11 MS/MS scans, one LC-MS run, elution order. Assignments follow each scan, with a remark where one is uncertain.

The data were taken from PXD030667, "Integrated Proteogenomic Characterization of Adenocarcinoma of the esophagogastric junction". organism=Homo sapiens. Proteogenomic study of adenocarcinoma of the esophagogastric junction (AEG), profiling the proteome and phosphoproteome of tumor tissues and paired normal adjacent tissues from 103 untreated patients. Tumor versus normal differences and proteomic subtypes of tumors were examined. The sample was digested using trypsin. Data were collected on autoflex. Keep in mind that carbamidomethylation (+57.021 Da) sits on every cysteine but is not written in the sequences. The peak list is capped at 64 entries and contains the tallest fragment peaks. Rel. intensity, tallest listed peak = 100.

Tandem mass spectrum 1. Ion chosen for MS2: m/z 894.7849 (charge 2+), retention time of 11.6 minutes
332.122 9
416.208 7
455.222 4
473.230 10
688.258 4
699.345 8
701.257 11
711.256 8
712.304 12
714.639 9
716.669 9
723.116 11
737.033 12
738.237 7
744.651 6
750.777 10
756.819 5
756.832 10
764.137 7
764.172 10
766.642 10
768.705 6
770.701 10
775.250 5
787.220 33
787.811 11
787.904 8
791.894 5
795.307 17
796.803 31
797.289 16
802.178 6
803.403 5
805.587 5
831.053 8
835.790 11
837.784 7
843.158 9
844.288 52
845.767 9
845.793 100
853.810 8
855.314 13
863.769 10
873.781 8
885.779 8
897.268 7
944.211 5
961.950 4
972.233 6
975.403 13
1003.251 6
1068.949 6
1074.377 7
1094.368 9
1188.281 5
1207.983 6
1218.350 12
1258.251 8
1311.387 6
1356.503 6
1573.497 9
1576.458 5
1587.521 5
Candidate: SKPS(ph)S(ph)S(ph)EEDEGPGDK
Probability: 55%
Runners-up: none
Fragment annotation: 416.208 = y4, 455.222 = y5-H2O, 473.230 = y5, 738.237 = y13-H3PO4 2+, 787.220 = y13 2+, 845.793 = p-H3PO4 2+, 885.779 = p-H2O 2+, 975.403 = y9, 1218.350 = b10-H3PO4

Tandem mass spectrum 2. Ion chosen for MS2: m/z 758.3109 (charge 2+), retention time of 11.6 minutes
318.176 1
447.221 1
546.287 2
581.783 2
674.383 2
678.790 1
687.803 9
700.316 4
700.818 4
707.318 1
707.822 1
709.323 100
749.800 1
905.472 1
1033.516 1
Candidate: AS(ph)DEETEKVEGNK
Probability: 95%
Runners-up: none
Fragment annotation: 318.176 = y3, 447.221 = y4, 546.287 = y5, 581.783 = y10 2+, 674.383 = y6, 709.323 = p-H3PO4 2+, 749.800 = p-NH3 2+, 1033.516 = y9

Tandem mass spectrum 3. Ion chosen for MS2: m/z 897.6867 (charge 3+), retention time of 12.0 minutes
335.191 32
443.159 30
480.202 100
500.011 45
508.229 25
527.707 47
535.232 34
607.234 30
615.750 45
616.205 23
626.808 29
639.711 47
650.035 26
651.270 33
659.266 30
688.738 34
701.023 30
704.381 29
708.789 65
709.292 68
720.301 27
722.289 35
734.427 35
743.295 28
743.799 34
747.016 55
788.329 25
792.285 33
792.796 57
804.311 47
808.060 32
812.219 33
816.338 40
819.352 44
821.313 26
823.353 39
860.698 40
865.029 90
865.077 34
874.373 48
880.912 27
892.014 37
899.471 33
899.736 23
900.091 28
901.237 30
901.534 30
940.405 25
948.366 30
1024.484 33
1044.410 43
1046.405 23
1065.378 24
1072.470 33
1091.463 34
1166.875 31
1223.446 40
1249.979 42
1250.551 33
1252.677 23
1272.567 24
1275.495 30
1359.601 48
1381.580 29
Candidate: HGPSSSHMHNTGADS(ph)PSCSN(deam)GVASTK
Probability: 55%
Runners-up: none
Fragment annotation: 335.191 = y3, 527.707 = b10-H2O 2+, 535.232 = b6-H2O, 607.234 = b12-NH3 2+, 615.750 = b12 2+, 651.270 = b13 2+, 708.789 = b14 2+, 709.292 = b14 2+ iso1, 722.289 = y14-H2O 2+, 743.295 = b15-H3PO4 2+, 743.799 = b15-H3PO4 2+ iso1, 792.285 = b15 2+, 865.029 = p-H3PO4 3+, 892.014 = p-NH3 3+, 1065.378 = b20 2+, 1091.463 = y11-NH3, 1275.495 = y12

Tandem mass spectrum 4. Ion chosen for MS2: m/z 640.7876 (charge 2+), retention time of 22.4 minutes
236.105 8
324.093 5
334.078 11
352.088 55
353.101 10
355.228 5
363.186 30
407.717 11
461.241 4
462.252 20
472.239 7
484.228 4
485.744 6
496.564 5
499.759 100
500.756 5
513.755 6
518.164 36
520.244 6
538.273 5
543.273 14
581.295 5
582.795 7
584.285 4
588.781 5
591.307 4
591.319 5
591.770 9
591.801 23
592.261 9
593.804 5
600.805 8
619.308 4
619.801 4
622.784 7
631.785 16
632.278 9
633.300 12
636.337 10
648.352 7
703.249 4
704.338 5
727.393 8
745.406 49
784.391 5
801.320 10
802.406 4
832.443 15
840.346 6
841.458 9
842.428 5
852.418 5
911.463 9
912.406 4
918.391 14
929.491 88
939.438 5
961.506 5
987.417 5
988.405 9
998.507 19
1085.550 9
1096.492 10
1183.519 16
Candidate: PSS(ph)PSPSVVSEK
Probability: 99%
Runners-up: none
Fragment annotation: 324.093 = a3, 334.078 = b3-H2O, 352.088 = b3, 363.186 = y3, 407.717 = y8-H2O 2+, 462.252 = y4, 499.759 = y10-H3PO4 2+, 518.164 = b5-H2O, 543.273 = y11-H3PO4 2+, 591.801 = p-H3PO4 2+, 592.261 = y11 2+, 631.785 = p-H2O 2+, 632.278 = p-NH3 2+, 648.352 = y6, 727.393 = y7-H2O, 745.406 = y7, 801.320 = b8-H2O, 832.443 = y8, 918.391 = b9, 929.491 = y9, 987.417 = b10-H2O, 998.507 = y10-H3PO4, 1085.550 = y11-H3PO4, 1096.492 = y10, 1183.519 = y11

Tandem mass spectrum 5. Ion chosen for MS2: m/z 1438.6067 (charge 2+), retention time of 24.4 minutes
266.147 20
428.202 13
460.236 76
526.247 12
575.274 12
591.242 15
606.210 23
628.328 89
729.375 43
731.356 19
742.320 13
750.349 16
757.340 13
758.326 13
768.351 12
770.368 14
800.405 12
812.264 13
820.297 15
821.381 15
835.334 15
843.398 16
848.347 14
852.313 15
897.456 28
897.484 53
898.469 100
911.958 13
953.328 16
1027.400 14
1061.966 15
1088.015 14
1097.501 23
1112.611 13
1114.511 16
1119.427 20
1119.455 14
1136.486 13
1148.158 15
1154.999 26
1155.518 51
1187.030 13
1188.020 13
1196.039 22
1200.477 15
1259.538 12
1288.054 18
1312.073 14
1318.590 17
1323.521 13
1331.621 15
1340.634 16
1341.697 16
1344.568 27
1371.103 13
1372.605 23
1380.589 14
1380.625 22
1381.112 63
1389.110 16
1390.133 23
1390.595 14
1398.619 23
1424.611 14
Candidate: TS(ph)PTTPEASATNSPCTS(ph)KPATPAPSEK as its M+1 isotope
Probability: 10%
Runners-up: T(ph)SPTTPEASATNSPCTS(ph)KPATPAPSEK as its M+1 isotope [10%]; T(ph)S(ph)PTTPEASATNSPCTSKPATPAPSEK as its M+1 isotope [5%]
Fragment annotation, assuming the first: 266.147 = internal PAP, 460.236 = y4, 526.247 = internal PTTPE, 628.328 = y6, 729.375 = y7, 770.368 = y15-H3PO4 2+, 800.405 = y8, 897.456 = y9, 1196.039 = y23-H2O 2+, 1389.110 = p-H3PO4 2+

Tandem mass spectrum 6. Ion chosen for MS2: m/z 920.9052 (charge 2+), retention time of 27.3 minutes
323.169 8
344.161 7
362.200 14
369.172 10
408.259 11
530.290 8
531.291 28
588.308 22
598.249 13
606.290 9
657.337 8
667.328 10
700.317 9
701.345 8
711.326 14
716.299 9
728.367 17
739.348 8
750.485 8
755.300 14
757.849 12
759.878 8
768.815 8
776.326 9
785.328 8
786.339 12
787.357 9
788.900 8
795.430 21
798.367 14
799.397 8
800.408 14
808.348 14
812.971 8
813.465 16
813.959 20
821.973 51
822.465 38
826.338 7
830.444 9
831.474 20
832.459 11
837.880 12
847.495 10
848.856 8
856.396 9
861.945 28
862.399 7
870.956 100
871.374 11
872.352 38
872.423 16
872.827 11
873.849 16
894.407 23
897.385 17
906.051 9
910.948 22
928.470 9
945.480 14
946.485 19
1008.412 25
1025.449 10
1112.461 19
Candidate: EVSAGGDLSQAAS(ph)PTGASR
Probability: 90%
Runners-up: none
Fragment annotation: 369.172 = b4-H2O, 588.308 = y6, 598.249 = b7-H2O, 657.337 = y7-H3PO4, 711.326 = b8-H2O, 728.367 = y8-H3PO4, 755.300 = y7, 757.849 = y17-H3PO4 2+, 798.367 = b9-H2O, 799.397 = y9-H3PO4, 808.348 = y8-H2O, 826.338 = y8, 856.396 = y18 2+, 897.385 = y9, 1008.412 = y10-NH3, 1025.449 = y10, 1112.461 = y11

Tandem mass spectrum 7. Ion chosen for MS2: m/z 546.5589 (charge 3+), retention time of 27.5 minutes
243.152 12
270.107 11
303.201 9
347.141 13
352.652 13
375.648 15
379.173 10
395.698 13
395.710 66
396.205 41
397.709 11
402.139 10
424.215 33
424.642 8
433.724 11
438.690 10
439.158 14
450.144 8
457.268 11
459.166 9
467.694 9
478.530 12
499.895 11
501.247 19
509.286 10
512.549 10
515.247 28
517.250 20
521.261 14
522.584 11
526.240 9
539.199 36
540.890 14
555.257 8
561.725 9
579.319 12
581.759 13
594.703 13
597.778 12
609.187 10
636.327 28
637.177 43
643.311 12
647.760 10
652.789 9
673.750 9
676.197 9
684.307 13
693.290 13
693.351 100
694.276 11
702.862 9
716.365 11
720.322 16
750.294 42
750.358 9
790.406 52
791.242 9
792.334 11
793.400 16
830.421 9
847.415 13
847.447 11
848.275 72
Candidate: TAS(ph)HCPGGPGGEFGVK
Probability: 85%
Runners-up: T(ph)ASHCPGGPGGEFGVK [10%]
Fragment annotation, assuming the first: 270.107 = b5-H3PO4 2+, 303.201 = y3, 347.141 = b7-H3PO4 2+, 375.648 = b8-H3PO4 2+, 379.173 = b4-H3PO4, 395.710 = y8 2+, 424.215 = y9 2+, 424.642 = b8 2+, 501.247 = y11 2+, 539.199 = b5-H3PO4, 540.890 = p-NH3 3+, 579.319 = y5, 594.703 = b12 2+, 636.327 = y6, 637.177 = b5, 647.760 = b14-H3PO4 2+, 684.307 = y14-H3PO4 2+, 693.290 = b7-H3PO4, 693.351 = y7, 750.294 = b8-H3PO4, 790.406 = y8, 791.242 = b7, 847.415 = y9, 848.275 = b8

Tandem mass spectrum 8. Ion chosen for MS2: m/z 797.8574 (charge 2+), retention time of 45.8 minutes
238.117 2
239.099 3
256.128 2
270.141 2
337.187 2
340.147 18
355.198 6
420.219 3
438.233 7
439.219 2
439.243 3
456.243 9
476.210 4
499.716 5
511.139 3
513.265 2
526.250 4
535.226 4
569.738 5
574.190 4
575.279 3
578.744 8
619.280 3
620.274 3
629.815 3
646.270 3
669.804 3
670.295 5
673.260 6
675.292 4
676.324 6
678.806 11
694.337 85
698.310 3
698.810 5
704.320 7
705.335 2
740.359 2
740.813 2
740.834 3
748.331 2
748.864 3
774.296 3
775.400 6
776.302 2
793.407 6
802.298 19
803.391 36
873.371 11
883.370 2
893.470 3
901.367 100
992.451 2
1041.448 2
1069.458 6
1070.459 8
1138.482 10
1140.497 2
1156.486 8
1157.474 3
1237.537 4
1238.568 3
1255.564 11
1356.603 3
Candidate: KYS(ph)DVEVPASVTGY
Probability: 99%
Runners-up: none
Fragment annotation: 238.117 = internal PAS-H2O, 239.099 = y2, 256.128 = internal PAS, 340.147 = y3, 355.198 = internal VPAS, 439.219 = y4, 456.243 = internal PASVT, 476.210 = b4-H3PO4, 499.716 = b8 2+, 511.139 = internal S(ph)DVE, 513.265 = internal PASVTG, 526.250 = y5, 535.226 = b9 2+, 569.738 = b10-H2O 2+, 574.190 = b4, 575.279 = b5-H3PO4, 578.744 = b10 2+, 619.280 = b11-H2O 2+, 629.815 = b12-H3PO4 2+, 669.804 = b12-H2O 2+, 670.295 = b12-NH3 2+, 673.260 = b5, 676.324 = y7-H2O, 678.806 = b12 2+, 694.337 = y7, 698.310 = b13-H2O 2+, 698.810 = b13-NH3 2+, 704.320 = b6-H3PO4, 748.864 = p-H3PO4 2+, 775.400 = y8-H2O, 793.407 = y8, 802.298 = b6, 803.391 = b7-H3PO4, 873.371 = a7, 883.370 = b7-H2O, 901.367 = b7, 1069.458 = b9, 1138.482 = b10-H2O, 1156.486 = b10, 1237.537 = b11-H2O, 1255.564 = b11, 1356.603 = b12

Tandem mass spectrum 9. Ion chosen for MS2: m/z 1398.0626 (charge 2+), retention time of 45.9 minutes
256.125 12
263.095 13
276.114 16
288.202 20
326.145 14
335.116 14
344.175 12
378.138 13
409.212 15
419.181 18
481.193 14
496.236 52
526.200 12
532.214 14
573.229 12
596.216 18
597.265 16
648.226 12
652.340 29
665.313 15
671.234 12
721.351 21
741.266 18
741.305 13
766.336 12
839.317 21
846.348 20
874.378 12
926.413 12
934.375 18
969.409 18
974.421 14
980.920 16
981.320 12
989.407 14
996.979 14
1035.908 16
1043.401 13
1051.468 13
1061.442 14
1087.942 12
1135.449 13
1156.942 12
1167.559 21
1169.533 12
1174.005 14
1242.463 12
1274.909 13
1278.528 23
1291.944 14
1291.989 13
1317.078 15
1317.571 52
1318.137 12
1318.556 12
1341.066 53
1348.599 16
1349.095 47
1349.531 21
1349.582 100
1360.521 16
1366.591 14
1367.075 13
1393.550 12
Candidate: M(ox)WFDNQIHEADTTENQS(ph)GVSFDK
Probability: 75%
Runners-up: none
Fragment annotation: 409.212 = y3, 481.193 = b3, 496.236 = y4, 596.216 = b4, 597.265 = y11-H3PO4 2+, 652.340 = y6, 721.351 = y7-H3PO4, 934.375 = b7-NH3, 1043.401 = y9-H2O, 1051.468 = y19-H3PO4 2+, 1061.442 = y9, 1349.095 = p-H3PO4 2+

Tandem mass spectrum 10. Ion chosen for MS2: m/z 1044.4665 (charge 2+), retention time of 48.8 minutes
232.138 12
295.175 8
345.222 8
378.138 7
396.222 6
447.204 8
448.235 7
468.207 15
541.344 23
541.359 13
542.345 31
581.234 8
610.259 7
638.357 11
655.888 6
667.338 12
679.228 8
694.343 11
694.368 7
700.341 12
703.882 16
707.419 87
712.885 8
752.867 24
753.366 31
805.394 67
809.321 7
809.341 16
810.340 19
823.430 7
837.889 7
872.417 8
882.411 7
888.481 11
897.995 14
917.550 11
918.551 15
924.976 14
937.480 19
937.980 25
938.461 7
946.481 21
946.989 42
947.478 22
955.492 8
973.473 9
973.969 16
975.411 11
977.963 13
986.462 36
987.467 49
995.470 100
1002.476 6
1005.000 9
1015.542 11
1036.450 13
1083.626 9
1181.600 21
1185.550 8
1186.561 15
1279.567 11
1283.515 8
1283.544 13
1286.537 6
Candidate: DLSTS(ph)PKPS(ph)PIPS(ph)PVLGR
Probability: 70%
Runners-up: DLS(ph)TSPKPS(ph)PIPS(ph)PVLGR [10%]; DLST(ph)SPKPS(ph)PIPS(ph)PVLGR [10%]
Fragment annotation, assuming the first: 232.138 = y2, 345.222 = y3, 378.138 = internal S(ph)PI, 541.344 = y5, 700.341 = internal PKPS(ph)PI, 703.882 = y13-H3PO4 2+, 707.419 = y7-H3PO4, 752.867 = y13 2+, 753.366 = y13 2+ iso1, 805.394 = y7, 809.341 = b7, 837.889 = y15-H3PO4 2+, 917.550 = y9-H3PO4, 975.411 = b9-H3PO4, 995.470 = p-H3PO4 2+, 1015.542 = y9, 1181.600 = y11-H3PO4, 1185.550 = b11-H3PO4, 1279.567 = y11, 1283.544 = b11

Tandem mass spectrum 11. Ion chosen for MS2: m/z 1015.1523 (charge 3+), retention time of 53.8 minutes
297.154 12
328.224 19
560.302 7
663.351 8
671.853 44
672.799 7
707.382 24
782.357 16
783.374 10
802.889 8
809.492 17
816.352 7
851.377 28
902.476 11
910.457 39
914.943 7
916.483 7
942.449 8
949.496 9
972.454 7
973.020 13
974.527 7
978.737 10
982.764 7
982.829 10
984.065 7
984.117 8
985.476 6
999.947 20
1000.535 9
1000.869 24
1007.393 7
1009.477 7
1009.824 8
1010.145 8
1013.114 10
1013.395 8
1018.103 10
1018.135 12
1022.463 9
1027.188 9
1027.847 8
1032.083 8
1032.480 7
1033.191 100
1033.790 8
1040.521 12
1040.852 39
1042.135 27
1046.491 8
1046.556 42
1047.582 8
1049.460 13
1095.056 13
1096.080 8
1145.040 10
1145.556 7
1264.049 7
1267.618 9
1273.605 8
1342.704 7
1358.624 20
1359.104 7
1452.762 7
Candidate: VASGPSPGEGIS(ph)PQSAQAPQAPGDNHVVPVL
Probability: 75%
Runners-up: VASGPSPGEGISPQS(ph)AQAPQAPGDNHVVPVL [15%]
Fragment annotation, assuming the first: 297.154 = b4-H2O, 328.224 = y3, 663.351 = y13-NH3 2+, 671.853 = y13 2+, 707.382 = y14 2+, 782.357 = b9, 949.496 = y9, 1009.477 = p-NH3 3+, 1046.491 = y20 2+, 1046.556 = y10, 1267.618 = y26-H3PO4 2+, 1342.704 = y13, 1358.624 = b28 2+